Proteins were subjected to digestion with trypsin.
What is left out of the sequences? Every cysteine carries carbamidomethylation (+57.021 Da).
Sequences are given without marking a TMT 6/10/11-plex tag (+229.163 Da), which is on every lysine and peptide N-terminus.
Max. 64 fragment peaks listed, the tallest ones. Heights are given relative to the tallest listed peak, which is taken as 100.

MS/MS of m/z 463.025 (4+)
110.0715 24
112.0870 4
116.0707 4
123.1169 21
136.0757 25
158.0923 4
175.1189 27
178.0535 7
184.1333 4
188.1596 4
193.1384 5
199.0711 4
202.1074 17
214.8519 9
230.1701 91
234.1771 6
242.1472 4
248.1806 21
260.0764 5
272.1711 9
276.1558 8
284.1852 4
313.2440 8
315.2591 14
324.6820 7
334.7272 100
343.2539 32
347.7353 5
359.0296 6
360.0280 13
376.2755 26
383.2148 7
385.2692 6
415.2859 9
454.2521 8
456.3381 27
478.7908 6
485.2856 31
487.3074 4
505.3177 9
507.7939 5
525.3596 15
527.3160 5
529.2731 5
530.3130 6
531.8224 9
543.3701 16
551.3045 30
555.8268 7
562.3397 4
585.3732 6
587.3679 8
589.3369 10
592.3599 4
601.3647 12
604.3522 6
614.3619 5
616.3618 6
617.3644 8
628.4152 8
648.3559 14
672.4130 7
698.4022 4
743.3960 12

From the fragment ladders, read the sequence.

Precursor m/z 463.025, charge 4+, neutral mass 1848.071 Da.

y series, C-terminal residue first, counted from water plus a proton (19.018):
y1 175.1189: +156.1011 = R
y3 383.2148: +208.0959 = a gap that fits A + H (order open)
y4 454.2521: +71.0373 = A
y5 551.3045: +97.0524 = P
y6 648.3559: +97.0514 = P
Difference between MH+ and the last y ion: 1200.72 = an open gap

b fragments, read from the N-terminus, starting with one proton (1.007):
b1 343.2539: +342.2466 = L/I with the terminal +229.16
b2 456.3381: +113.0842 = L/I
b3 543.3701: +87.0320 = S
b4 672.4130: +129.0429 = E

The complement of y 648.3559 lies 529.32 from b 672.4130: an open gap

So far the sequence reads LLSE[529.32]PPA[208.0959]R, with masses in place of the unread parts. Leu and Ile weigh the same, so both are written L.

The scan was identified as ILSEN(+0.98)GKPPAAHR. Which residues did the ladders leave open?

529.32: N(+0.98)GK(+229.16), 529.306 by calculation
208.0959: AH, 208.096 by calculation
Whole peptide: calculated 1848.062 Da, measured 1848.071.

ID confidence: near certain
Matched peaks: imm H (110.0715), imm R-NH3 (112.0870), y1-NH3 (158.0923), y1 (175.1189), tag ion (230.1701), y5 2+ (276.1558), a1 (315.2591), y6 2+ (324.6820), b1 (343.2539), y3 (383.2148), y4 (454.2521), b2 (456.3381), b3-H2O (525.3596), internal N(+0.98)GK (530.3130), y8 2+ (531.8224), b3 (543.3701), y5 (551.3045), y9 2+ (589.3369), b7-H2O 2+ (592.3599), b7 2+ (601.3647), y6 (648.3559), b4 (672.4130)